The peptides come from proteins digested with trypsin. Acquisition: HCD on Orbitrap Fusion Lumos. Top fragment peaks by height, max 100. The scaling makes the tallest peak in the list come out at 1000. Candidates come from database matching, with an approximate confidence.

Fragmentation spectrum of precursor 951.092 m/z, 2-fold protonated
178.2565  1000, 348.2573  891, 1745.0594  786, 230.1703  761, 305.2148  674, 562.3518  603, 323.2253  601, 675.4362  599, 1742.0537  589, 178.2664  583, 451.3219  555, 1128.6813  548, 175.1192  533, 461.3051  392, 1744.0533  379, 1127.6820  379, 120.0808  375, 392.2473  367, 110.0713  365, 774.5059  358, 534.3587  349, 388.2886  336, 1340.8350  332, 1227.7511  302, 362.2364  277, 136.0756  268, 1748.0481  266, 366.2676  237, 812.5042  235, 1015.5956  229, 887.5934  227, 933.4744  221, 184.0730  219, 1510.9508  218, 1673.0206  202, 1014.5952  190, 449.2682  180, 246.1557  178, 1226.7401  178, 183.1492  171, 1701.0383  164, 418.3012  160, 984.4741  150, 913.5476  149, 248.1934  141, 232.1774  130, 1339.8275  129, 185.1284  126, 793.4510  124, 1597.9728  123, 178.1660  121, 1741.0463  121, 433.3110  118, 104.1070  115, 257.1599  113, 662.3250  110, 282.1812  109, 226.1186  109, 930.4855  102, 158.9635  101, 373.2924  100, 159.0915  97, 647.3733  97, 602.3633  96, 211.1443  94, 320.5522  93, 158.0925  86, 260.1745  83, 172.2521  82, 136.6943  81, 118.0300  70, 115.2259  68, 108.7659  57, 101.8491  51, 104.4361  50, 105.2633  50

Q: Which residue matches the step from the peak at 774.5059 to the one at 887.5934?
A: Observed 113.0875, residue mass 113.0841, matched to leucine or isoleucine (L/I).

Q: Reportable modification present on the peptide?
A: Yes. Reportable: a TMTpro tag on the N-terminus.

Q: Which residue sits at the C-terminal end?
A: Arginine (R)

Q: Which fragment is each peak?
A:
305.2148: whole tag
562.3518: b3
675.4362: b4
175.1192: y1
1127.6820: y11
392.2473: b1
774.5059: b5
534.3587: a3
812.5042: y8
1015.5956: y10 isotope
887.5934: b6
1014.5952: y10
449.2682: b2
246.1557: y2
1226.7401: y12
913.5476: y9
1339.8275: y13
282.1812: PLA internal
602.3633: y6
158.0925: y1-NH3

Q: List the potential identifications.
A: [+304.2071]-SGLLVLTTPLATLAAR (prob. 99%)

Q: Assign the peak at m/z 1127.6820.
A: That's y11 at m/z 1127.6820, in other words the last 11 residues (LTTPLATLAAR), charge 1+.

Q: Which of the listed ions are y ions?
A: y1, y2, y6, y8, y9, y10, y11, y12 and y13.

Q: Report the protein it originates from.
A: Bifunctional coenzyme A synthase (Coasy, Q9DBL7), residues 6 to 21.

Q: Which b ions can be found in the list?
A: b1, b2, b3, b4, b5 and b6.